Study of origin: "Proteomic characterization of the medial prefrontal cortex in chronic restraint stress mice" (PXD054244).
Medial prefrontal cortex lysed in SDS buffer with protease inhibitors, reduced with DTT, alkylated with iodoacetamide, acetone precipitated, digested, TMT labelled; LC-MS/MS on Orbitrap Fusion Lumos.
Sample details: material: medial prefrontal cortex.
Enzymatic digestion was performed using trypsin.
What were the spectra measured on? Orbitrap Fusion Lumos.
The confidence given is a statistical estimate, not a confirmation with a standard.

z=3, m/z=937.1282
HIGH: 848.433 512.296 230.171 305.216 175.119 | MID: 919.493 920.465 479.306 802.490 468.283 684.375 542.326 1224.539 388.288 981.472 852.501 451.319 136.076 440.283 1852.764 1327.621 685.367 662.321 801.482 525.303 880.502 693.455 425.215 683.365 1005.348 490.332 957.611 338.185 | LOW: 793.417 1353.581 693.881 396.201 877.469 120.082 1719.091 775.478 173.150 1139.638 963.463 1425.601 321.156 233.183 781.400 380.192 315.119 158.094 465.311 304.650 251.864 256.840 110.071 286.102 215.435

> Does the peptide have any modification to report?
Modified: yes (a TMTpro tag on the N-terminus, a TMTpro tag on K3, carbamidomethylation on C6 and carbamidomethylation on C11).

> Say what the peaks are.
y1 +R 175.12
y2 +Y 338.19
y3 +S 425.22
y5 +FL 685.37
y6 +Y 848.43
y7 +D 963.46
y9 +TC(cam) 1224.54
y10 +E 1353.58
y15 1852.76
b1 +(tmtpro)-Y 468.28
b2 +G 525.30
b3 +K(tmtpro) 957.61
b3(2+) 479.31
b9(2+) 793.42
b12(2+) +TC(cam)D 981.47
y1-17 158.09
y2-17 321.16
b7-18(2+) 684.38
a1 440.28
internal GK(tmtpro) 490.33
imm. F 120.08
imm. Y 136.08
cleaved tag 305.22

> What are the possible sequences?
1. (tmtpro)-YGK(tmtpro)PGC(cam)NAETC(cam)DYFLSYR (confidence 99%)

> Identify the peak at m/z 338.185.
Assignment for m/z 338.185: y2, i.e. the last 2 residues (YR), charge 1+.

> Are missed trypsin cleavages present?
No.

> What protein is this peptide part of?
DOMON domain-containing protein FRRS1L (Frrs1l, B1AXV0), residues 109 to 126.